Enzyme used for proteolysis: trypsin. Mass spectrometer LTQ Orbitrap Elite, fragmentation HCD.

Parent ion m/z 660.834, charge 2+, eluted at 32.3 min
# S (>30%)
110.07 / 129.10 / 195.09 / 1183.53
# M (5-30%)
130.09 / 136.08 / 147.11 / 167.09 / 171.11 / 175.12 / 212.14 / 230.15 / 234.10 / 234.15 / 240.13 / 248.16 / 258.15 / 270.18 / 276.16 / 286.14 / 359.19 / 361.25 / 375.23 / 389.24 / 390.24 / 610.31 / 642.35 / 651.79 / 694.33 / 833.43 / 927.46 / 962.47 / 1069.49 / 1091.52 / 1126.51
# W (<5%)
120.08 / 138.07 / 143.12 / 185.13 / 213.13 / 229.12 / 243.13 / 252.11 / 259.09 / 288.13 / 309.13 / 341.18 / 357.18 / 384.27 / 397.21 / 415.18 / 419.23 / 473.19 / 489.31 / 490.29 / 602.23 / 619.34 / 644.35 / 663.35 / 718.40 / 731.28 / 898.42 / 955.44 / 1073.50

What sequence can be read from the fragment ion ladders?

Neutral precursor mass: 1319.653 Da, from m/z 660.834 at charge 2+.

y series | from C-terminus | start H2O + H+ (19.018):
y1 147.11: +128.09 = K
y2 248.16: +101.05 = T
y3 361.25: +113.09 = L/I
y4 490.29: +129.04 = E
y5 619.34: +129.05 = E
y6 718.40: +99.06 = V
y7 833.43: +115.03 = D
y8 962.47: +129.04 = E
y9 1091.52: +129.05 = E
MH+ minus the last y ion: 229.14 = tentatively K + T, order unknown

b-ion series, N-terminus onward, starting at 1.007 (a proton):
b2 230.15: +229.14 = tentatively K + T, order unknown
b3 359.19: +129.04 = E
b 1073.50: +714.31 = a gap, left open
Spacing between the final b ion and MH+ minus water: 229.15 = tentatively K + T, order unknown

From these steps alone: [229.14]EEDVEELTK. I and L are not distinguished.

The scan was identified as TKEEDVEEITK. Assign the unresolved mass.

The gap of 229.14 is TK, calculated 229.143.
The whole peptide comes to 1319.646 Da, against 1319.653 measured.

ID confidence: 99%
What each peak is: [(147.11, "y(1)+"), (248.16, "y(2)+"), (361.25, "y(3)+"), (490.29, "y(4)+"), (619.34, "y(5)+"), (718.40, "y(6)+"), (833.43, "y(7)+"), (962.47, "y(8)+"), (1091.52, "y(9)+"), (610.31, "y(10)++"), (230.15, "b(2)+"), (359.19, "b(3)+"), (1073.50, "b(9)+"), (129.10, "y(1)-H2O+"), (130.09, "y(1)-NH3+"), (212.14, "b(2)-H2O+"), (213.13, "b(2)-NH3+"), (341.18, "b(3)-H2O+"), (473.19, "internal-EEDV")]